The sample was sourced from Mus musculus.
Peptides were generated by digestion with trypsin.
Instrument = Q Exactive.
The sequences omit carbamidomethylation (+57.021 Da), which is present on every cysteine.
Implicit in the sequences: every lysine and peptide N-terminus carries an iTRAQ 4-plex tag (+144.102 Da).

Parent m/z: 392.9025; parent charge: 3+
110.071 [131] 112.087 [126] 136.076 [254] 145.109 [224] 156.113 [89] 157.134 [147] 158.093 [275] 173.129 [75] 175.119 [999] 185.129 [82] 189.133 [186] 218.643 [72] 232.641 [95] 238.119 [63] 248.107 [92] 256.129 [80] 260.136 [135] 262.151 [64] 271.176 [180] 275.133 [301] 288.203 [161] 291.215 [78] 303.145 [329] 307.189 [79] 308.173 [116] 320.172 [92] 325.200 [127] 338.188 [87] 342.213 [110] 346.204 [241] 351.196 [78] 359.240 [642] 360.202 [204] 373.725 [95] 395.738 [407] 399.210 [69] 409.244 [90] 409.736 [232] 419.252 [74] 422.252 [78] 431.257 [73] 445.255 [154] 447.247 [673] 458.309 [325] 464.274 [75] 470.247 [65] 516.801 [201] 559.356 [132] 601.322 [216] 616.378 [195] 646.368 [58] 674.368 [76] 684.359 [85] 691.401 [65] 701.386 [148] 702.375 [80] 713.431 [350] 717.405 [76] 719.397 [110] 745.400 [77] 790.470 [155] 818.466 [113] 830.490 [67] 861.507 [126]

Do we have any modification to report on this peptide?
No.

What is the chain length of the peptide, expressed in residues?
It contains 9 residues.

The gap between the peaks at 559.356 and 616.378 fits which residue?
Subtraction gives 57.022, which matches the residue mass of glycine (G) (57.021).

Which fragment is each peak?
y1 +R	175.119
y2 +L	288.203
y3 +A	359.240
y4 +V	458.309
y5 +T	559.356
y6 +G	616.378
y7 +P	713.431
b1 +Y	308.173
b2 +R	464.274
b2^2	232.641
b5 +PGT	719.397
b5^2	360.202
b6 +V	818.466
b6^2	409.736
b7^2 +A	445.255
y1-NH3	158.093
y2-NH3	271.176
y3-NH3	342.213
b2-NH3	447.247
b4-NH3	601.322
b5-H2O	701.386
b5-NH3	702.375
b5-H2O^2	351.196
a5	691.401
a6	790.470
int(AL-CO)	157.134
int(AL)	185.129
int(PGT-H2O)	238.119
int(PGT)	256.129
imm R-NH3	112.087
imm Y	136.076
tag ion	145.109

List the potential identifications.
YRPGTVALR
Conf.: 99%

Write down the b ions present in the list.
b1, b2, b5, b6 and b7.

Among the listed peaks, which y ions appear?
y1, y2, y3, y4, y5, y6 and y7.